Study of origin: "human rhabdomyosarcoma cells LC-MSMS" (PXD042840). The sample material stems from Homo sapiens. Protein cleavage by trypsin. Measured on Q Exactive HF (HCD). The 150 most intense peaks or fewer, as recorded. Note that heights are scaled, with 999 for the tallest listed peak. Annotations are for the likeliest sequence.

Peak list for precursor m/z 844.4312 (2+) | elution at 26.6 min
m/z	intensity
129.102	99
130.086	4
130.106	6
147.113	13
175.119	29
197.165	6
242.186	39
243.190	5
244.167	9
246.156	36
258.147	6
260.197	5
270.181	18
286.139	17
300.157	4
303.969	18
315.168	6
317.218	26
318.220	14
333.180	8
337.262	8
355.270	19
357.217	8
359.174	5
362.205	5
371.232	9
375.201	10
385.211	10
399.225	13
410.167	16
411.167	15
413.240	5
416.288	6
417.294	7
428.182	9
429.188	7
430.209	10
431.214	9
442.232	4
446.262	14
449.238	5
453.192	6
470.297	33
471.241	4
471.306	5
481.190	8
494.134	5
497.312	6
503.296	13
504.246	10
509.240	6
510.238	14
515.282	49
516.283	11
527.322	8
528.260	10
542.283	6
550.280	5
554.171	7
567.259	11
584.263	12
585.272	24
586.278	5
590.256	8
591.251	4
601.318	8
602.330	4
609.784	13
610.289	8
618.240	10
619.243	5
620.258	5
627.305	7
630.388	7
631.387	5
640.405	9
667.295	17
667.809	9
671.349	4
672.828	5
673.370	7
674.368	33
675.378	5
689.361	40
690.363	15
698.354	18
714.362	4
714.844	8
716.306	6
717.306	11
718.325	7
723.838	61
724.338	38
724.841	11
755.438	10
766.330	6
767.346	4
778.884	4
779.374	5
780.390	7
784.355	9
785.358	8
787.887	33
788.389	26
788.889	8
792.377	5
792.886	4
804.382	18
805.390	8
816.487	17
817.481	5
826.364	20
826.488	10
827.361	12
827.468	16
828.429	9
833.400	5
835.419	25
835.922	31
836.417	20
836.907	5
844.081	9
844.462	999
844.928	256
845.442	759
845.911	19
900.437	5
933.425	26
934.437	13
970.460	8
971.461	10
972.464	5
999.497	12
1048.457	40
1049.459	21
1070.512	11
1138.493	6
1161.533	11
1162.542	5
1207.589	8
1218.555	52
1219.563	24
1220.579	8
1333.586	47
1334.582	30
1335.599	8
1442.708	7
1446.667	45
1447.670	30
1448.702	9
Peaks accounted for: y1 (175.12), b2 (242.19), b2 isotope (243.19), y2 (246.16), internal-EK (258.15), internal-LDG (286.14), internal-GEK (315.17), b3-H2O (337.26), b3 (355.27), y3 (375.20), internal-LDGL (399.23), b4 (470.30), y4 (503.30), b5 (527.32), y11++ (609.78), y11++ isotope (610.29), b6 (640.41), y12++ (667.30), y6-H2O (671.35), y6 (689.36), y6 isotope (690.36), y13-H2O++ (714.84), y13++ (723.84), y13++ isotope (724.34), y13++ 2nd isotope (724.84), b7 (755.44), y14-H2O++ (778.88), y14-NH3++ (779.37), y14++ (787.89), y14++ isotope (788.39), y14++ 2nd isotope (788.89), y7 (804.38), y7 isotope (805.39), parent-H2O++ (835.42), parent-NH3++ (835.92), parent-NH3++ isotope (836.42), y8 (933.43), b9 (999.50), y9 (1048.46), y9 isotope (1049.46), y10 (1161.53), y10 isotope (1162.54), y11 (1218.56), y11 isotope (1219.56), y12 (1333.59), y12 isotope (1334.58), b13 (1442.71), y13 (1446.67), y13 isotope (1447.67)
Proposed sequence: LKLDGLDEDGEKEAR
Posterior probability: 99%
Next best: -
PTMs: none; Molecular formula: C70H118N20O28; Error: +3.2 ppm; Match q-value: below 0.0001